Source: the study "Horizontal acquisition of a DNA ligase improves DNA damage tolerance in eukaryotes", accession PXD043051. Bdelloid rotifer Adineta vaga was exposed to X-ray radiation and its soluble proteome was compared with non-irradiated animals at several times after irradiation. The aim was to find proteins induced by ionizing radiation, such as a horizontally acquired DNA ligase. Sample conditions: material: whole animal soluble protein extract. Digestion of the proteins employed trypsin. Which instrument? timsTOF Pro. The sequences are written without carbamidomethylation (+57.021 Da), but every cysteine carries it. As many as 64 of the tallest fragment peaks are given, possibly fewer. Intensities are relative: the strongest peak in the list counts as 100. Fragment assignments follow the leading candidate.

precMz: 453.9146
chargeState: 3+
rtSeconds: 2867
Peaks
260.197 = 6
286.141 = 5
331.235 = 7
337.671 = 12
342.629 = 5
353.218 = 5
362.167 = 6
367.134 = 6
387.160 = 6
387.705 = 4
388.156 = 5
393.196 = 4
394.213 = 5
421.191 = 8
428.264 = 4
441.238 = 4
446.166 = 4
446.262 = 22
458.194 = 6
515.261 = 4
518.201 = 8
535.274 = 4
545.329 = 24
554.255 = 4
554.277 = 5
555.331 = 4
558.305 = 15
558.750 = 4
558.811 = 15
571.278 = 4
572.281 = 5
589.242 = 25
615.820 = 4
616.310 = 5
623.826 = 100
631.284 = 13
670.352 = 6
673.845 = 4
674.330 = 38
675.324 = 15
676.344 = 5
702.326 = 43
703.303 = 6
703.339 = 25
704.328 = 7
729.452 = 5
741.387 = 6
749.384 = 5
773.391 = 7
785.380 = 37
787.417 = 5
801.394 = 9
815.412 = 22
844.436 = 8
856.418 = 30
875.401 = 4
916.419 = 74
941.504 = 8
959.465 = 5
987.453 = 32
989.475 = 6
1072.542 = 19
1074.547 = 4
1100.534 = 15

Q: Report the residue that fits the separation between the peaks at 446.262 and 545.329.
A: Between the peaks lies a gap of 99.067, matching valine (V), for which the residue mass is 99.068.

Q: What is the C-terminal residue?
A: K, that is, lysine.

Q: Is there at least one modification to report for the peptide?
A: The answer is no.

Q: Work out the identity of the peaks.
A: {"y11++": 623.826, "b6": 702.326, "a6": 674.330, "y5": 545.329, "y4": 446.262, "b7": 815.412, "a10": 1072.542, "b10": 1100.534, "y10++ isotope": 558.811, "y10++": 558.305, "b5": 631.284, "int. MDRD": 518.201, "y3": 331.235, "int. DRD": 387.160, "y2": 260.197, "y7": 729.452, "int. VDA": 286.141, "a7": 787.417, "b9++": 515.261}

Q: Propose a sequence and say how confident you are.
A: IMDRDALVDAIK (0.99)

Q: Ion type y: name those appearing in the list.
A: y2, y3, y4, y5, y7, y10 and y11.